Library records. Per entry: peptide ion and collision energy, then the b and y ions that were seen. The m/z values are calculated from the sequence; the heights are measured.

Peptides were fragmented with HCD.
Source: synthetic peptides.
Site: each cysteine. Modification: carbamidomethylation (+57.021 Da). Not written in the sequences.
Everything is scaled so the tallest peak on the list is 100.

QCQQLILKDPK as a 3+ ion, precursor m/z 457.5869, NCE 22
244.17 (100) [y(2)]
564.30 (78) [b(9)++]
147.11 (4) [y(1)]
541.83 (3) [y(9)++]
600.37 (3) [y(5)]
289.10 (2) [b(2)]
477.80 (2) [y(8)++]
545.21 (2) [b(4)]
658.30 (2) [b(5)]
771.38 (2) [b(6)]
417.16 (1) [b(3)]
621.85 (1) [y(10)++]
713.46 (1) [y(6)]
884.47 (1) [b(7)]

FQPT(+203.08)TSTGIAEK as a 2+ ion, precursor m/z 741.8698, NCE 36
276.13 (100) [b(2)]
806.43 (51) [y(8)]
517.30 (45) [y(5)]
705.38 (39) [y(7)]
618.35 (36) [y(6)]
347.19 (26) [y(3)]
1207.58 (14) [b(10)]
460.28 (13) [y(4)]
147.11 (8) [y(1)]
604.31 (3) [y(10)++]
373.19 (1) [b(3)]

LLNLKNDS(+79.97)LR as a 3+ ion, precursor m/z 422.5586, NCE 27
520.25 (100) [y(8)++]
576.79 (71) [y(9)++]
288.20 (46) [y(2)]
227.18 (43) [b(2)]
406.69 (40) [y(6)++]
684.27 (38) [y(5)]
812.37 (31) [y(6)]
175.12 (21) [y(1)]
341.22 (19) [b(3)]
455.20 (7) [y(3)]
570.23 (7) [y(4)]
925.45 (7) [y(7)]
342.64 (2) [y(5)++]

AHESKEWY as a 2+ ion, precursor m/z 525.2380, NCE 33
209.10 (100) [b(2)]
489.72 (43) [y(7)++]
182.08 (39) [y(1)]
338.15 (26) [b(3)]
841.37 (15) [y(6)]
682.32 (14) [b(6)]
434.70 (12) [b(7)++]
712.33 (10) [y(5)]
368.16 (9) [y(2)]
425.18 (7) [b(4)]
553.27 (7) [b(5)]
868.39 (5) [b(7)]
625.30 (4) [y(4)]
341.66 (2) [b(6)++]

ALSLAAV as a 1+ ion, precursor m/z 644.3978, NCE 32
272.16 (100) [b(3)]
185.13 (33) [b(2)]
456.28 (19) [b(5)]
385.24 (14) [b(4)]
189.12 (13) [y(2)]
527.32 (9) [b(6)]
260.16 (6) [y(3)]
373.24 (4) [y(4)]
118.09 (3) [y(1)]
460.28 (3) [y(5)]

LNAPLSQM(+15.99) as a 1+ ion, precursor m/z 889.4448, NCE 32
591.28 (100) [y(5)]
381.14 (40) [y(3)]
166.05 (27) [y(1)]
662.32 (24) [y(6)]
294.11 (22) [y(2)]
228.13 (20) [b(2)]
299.17 (20) [b(3)]
396.22 (11) [b(4)]
494.23 (7) [y(4)]
509.31 (7) [b(5)]
596.34 (5) [b(6)]
724.40 (5) [b(7)]

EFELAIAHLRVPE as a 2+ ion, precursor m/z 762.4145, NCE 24
821.46 (100) [y(7)]
245.11 (84) [y(2)]
750.43 (70) [y(6)]
640.36 (63) [b(11)++]
934.55 (63) [y(8)]
1005.58 (53) [y(9)]
1279.72 (47) [b(11)]
590.28 (45) [b(5)]
406.16 (43) [b(3)]
500.28 (40) [y(4)]
613.37 (40) [y(5)]
590.83 (33) [b(10)++]
624.36 (26) [y(11)++]
559.84 (24) [y(10)++]
519.24 (22) [b(4)]
277.12 (20) [b(2)]
344.18 (19) [y(3)]
703.37 (18) [b(6)]
911.46 (16) [b(8)]
1024.55 (15) [b(9)]
1247.71 (13) [y(11)]
503.30 (11) [y(9)++]
1118.67 (11) [y(10)]
774.40 (10) [b(7)]
1180.65 (10) [b(10)]

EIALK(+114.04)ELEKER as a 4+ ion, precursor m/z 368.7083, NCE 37
803.43 (100) [y(6)]
674.38 (82) [y(5)]
432.26 (68) [y(3)]
175.12 (60) [y(1)]
561.30 (57) [y(4)]
304.16 (39) [y(2)]
523.29 (12) [y(7)++]
337.70 (9) [y(5)++]
402.22 (7) [y(6)++]
216.63 (4) [y(3)++]
243.13 (4) [b(2)]